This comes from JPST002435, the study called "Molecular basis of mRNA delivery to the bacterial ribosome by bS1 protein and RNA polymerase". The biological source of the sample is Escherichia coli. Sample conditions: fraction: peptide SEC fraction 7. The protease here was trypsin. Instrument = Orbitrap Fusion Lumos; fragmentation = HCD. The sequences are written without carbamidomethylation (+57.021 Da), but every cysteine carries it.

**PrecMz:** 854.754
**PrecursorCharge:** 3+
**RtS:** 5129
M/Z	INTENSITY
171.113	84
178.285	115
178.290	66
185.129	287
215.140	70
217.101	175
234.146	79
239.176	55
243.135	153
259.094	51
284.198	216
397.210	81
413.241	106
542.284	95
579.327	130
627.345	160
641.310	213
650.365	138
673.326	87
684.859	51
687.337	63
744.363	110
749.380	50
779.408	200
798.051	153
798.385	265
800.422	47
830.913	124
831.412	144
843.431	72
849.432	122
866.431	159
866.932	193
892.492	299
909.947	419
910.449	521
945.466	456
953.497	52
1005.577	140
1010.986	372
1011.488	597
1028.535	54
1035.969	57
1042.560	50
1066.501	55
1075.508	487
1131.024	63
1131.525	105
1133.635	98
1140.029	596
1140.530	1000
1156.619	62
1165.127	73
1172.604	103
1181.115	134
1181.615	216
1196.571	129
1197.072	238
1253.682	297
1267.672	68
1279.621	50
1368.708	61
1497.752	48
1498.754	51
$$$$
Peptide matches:
1. GLIEEMASAYEDPKEVIE(+14.02)FYSK: 0.85
Formula: C116H176N24O39S | Calculated monoisotopic mass: 2561.2247 Da | Cleavages seen: 17 of 21 | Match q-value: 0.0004 | Species: Escherichia coli | Observed mass: 2561.240 Da
Annotation:
234.146: y2
397.210: y3
687.337: y5
800.422: y6
1028.535: y8
1156.619: y9
1253.682: y10
627.345: y10^2
1368.708: y11
684.859: y11^2
1497.752: y12
749.380: y12^2
830.913: y13^2
866.431: y14^2
909.947: y15^2
945.466: y16^2
1010.986: y17^2
1075.508: y18^2
1140.029: y19^2
1196.571: y20^2
798.051: y20^3
171.113: b2
284.198: b3
413.241: b4
542.284: b5
673.326: b6
744.363: b7
1066.501: y18-18^2
1131.024: y19-18^2
1131.525: y19-17^2
215.140: internal IE-28
243.135: internal IE
259.094: internal EE
798.385: y20^3 isotope
831.412: y13^2 isotope
866.932: y14^2 isotope
910.449: y15^2 isotope
1011.488: y17^2 isotope
1140.530: y19^2 isotope
1197.072: y20^2 isotope
1498.754: y12 isotope